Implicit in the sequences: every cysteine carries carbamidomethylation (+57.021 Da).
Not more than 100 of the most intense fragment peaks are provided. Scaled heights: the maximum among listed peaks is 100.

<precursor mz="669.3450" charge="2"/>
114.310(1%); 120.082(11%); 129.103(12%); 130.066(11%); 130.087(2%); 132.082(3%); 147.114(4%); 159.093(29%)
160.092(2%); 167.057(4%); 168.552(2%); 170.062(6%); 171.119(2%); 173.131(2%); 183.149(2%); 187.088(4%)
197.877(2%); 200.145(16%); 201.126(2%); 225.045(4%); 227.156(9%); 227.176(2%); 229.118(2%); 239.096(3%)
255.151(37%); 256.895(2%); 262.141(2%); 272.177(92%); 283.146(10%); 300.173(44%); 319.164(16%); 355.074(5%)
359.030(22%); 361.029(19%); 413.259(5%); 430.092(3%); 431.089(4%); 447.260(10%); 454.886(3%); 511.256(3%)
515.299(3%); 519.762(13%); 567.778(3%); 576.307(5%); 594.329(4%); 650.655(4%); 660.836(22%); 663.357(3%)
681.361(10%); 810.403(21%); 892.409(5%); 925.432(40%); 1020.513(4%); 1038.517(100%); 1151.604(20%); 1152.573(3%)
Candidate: WLLDESFKGDK 99%
Modifications: none | Formula: C62H92N14O19 | Calculated mass: 1336.6663 Da | Precursor mass error: +6.8 ppm | Protein: Endoplasmic reticulum aminopeptidase 1 (ERAP1, Q9NZ08)
Matched peaks: 147.114: y(1), 262.141: y(2), 319.164: y(3), 447.260: y(4), 594.329: y(5), 681.361: y(6), 810.403: y(7), 925.432: y(8), 1038.517: y(9), 519.762: y(9)++, 1151.604: y(10), 576.307: y(10)++, 300.173: b(2), 413.259: b(3), 129.103: y(1)-H2O, 130.087: y(1)-NH3, 663.357: y(6)-H2O, 1020.513: y(9)-H2O, 272.177: a(2), 660.836: p-NH3++, 201.126: int LD-CO, 227.176: int LL, 229.118: int LD, 120.082: F immonium, 159.093: W immonium

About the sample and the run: The specimen is from Homo sapiens. Fragmented by HCD.